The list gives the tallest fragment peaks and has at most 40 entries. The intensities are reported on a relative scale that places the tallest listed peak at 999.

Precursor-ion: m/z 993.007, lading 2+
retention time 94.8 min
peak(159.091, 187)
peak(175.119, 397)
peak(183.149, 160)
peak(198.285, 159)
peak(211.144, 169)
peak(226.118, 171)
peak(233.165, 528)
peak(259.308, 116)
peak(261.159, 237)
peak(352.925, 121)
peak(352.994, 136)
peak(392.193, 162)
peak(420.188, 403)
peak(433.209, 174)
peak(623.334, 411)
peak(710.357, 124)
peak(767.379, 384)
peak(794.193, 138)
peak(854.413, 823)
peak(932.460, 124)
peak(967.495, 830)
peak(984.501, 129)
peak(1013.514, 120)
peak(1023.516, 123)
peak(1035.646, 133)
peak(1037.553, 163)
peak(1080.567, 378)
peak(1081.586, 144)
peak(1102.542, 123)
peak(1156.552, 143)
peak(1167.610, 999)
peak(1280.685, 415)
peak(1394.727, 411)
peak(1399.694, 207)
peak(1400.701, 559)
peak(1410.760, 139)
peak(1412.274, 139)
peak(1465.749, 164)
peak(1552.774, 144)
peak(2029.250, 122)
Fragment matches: 175.119: y1; 623.334: y5; 710.357: y6; 767.379: y7; 854.413: y8; 967.495: y9; 1080.567: y10; 1167.610: y11; 1280.685: y12; 1394.727: y13; 261.159: b2; 433.209: b4; 233.165: a2; 984.501: precursor-NH3++
Candidate: FLGDSANLSILSGSPGFFR
Assignment confidence: confident, 99%
Mods: none; Formula: C91H137N23O27; Calculated mass: 1984.0054 Da; Backbone bonds with an ion: 12 of 18; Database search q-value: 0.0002; Precursor neutral mass: 1983.999 Da; Residues whose order the peaks leave open: F1-L2, G3-D4, S5-A6, P15-F18

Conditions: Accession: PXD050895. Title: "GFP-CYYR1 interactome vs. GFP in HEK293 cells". The sample was obtained from Homo sapiens. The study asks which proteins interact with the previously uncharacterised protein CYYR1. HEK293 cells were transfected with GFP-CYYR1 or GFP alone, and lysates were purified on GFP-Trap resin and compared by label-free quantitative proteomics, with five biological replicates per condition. Experimental condition: strain: HEK293; material: cell lysate; extract: GFP-Trap affinity pull-down. Proteins were digested with trypsin. For these measurements the instrument was Q Exactive HF-X and fragmentation was done by HCD.